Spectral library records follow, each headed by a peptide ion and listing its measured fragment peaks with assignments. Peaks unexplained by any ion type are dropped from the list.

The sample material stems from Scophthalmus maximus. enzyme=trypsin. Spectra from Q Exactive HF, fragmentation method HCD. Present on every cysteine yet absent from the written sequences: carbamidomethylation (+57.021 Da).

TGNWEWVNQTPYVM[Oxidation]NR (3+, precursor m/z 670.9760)
136.075|5.7 "immonium Y"
159.076|7.1 "b2"
159.092|12.4 "immonium W"
175.119|5.4 "y1"
233.128|5.9 "int PY-28"
243.108|11.6 "int NQ"
261.124|4.5 "int PY"
273.117|14.4 "b3"
316.131|5.9 "int WE"
344.159|4.7 "int NQT"
366.196|4.5 "y6-64^2"
398.195|33.0 "y6^2"
431.206|6.3 "a4"
436.198|4.6 "y3"
459.198|5.7 "b4"
535.264|11.0 "y4"
571.215|7.4 "b5-17"
588.237|10.0 "b5"
634.331|5.4 "y5-64"
698.328|13.5 "y5"
731.383|53.9 "y6-64"
757.298|7.8 "b6-17"
774.315|11.3 "b6"
795.382|100.0 "y6"
856.371|6.1 "b7-17"
873.385|9.7 "b7"
896.430|11.5 "y7"
Confidence: 99%

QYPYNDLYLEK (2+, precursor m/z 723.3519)
129.102|7.7 "y1-18"
130.086|3.9 "y1-17"
136.076|19.3 "immonium Y"
147.113|11.4 "y1"
233.129|15.4 "int YP-28"
258.145|6.2 "y2-18"
261.123|6.8 "int YP"
264.134|68.2 "a2"
274.119|19.8 "b2-18"
276.155|6.8 "y2"
292.129|14.6 "b2"
375.167|6.4 "int PYN"
389.239|7.7 "y3"
490.194|11.5 "int PYND"
552.303|10.6 "y4"
569.277|4.3 "y9-17^2"
577.790|50.7 "y9^2"
603.275|5.6 "int PYNDL"
665.388|11.4 "y5"
714.345|27.9 "prec-18^2"
766.343|9.1 "int PYNDLY"
780.414|9.2 "y6"
876.394|4.7 "b7-18"
894.457|25.7 "y7"
1039.449|6.1 "b8-18"
1057.521|21.8 "y8"
1154.573|100.0 "y9"
Confidence: 99%

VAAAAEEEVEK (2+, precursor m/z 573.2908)
115.087|18.9 "int AA-28"
129.102|37.6 "y1-18"
130.086|20.6 "y1-17"
143.081|26.0 "int AA"
143.118|72.8 "a2"
147.113|46.3 "y1"
171.113|98.6 "b2"
242.150|46.8 "b3"
313.187|12.7 "b4"
504.265|12.5 "y4"
762.353|34.6 "y6"
833.389|81.7 "y7"
904.426|64.6 "y8"
975.463|100.0 "y9"
1046.500|41.3 "y10"
Confidence: 99%

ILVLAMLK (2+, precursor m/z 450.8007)
129.102|4.3 "y1-18"
130.086|3.1 "y1-17"
147.113|9.5 "y1"
185.165|7.3 "int LV-28"
199.180|78.9 "a2"
203.084|1.8 "int AM"
213.160|6.4 "int LV"
227.175|44.7 "b2"
242.186|2.5 "y2-18"
260.197|12.1 "y2"
284.197|12.0 "int VLA"
316.169|7.9 "int LAM"
326.243|6.5 "b3"
391.238|12.1 "y3"
397.280|5.4 "int LVLA"
415.238|10.6 "int VLAM"
429.251|5.8 "int LAML"
462.274|17.9 "y4"
575.358|31.1 "y5"
674.427|100.0 "y6"
787.511|40.8 "y7"
Confidence: 99%

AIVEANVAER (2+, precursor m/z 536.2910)
157.133|86.0 "a2"
175.119|45.0 "y1"
185.128|60.0 "b2"
588.306|23.1 "y5"
659.348|70.6 "y6"
788.390|87.9 "y7"
887.457|100.0 "y8"
Confidence: 99%

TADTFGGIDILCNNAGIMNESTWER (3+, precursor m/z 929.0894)
120.081|45.9 "immonium F"
145.097|17.8 "a2"
159.092|19.6 "immonium W"
173.092|14.3 "b2"
175.119|25.2 "y1"
288.120|18.0 "b3"
490.239|15.6 "y3"
591.287|14.4 "y4"
678.317|31.7 "y5"
807.360|24.3 "y6"
878.381|21.3 "b9"
921.406|41.3 "y7"
973.460|14.9 "b10-18"
991.457|23.4 "b10"
1052.447|100.0 "y8"
1086.535|17.7 "b11-18"
1104.556|14.4 "b11"
1165.533|15.9 "y9"
1222.552|81.3 "y10"
1293.593|33.9 "y11"
1563.718|21.4 "b15"
Confidence: 99%